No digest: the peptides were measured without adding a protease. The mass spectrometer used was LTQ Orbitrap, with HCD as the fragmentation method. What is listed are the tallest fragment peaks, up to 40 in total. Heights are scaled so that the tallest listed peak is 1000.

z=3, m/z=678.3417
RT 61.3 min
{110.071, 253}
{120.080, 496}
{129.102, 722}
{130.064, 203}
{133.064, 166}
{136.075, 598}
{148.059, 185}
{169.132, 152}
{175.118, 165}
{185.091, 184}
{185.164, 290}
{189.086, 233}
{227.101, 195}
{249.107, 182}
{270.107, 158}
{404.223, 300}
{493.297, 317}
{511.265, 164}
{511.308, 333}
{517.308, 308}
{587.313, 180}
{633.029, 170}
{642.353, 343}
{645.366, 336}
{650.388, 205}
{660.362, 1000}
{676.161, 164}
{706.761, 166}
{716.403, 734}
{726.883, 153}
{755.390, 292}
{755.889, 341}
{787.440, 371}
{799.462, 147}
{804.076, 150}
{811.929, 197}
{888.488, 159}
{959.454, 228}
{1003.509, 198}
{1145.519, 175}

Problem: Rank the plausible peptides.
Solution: EDLRSWTAADTAAQITQR 0.99

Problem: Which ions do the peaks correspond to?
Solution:
175.12  y1
404.22  y3
517.31  y4
645.37  y5
716.40  y6
787.44  y7
888.49  y8
1003.51  y9
959.45  b8
1145.52  b10

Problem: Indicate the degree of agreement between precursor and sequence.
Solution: +2.9 ppm, based on a calculated m/z of 678.3397.

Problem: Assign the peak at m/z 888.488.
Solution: m/z 888.488 is y8: the last 8 residues (TAAQITQR), charge 1+.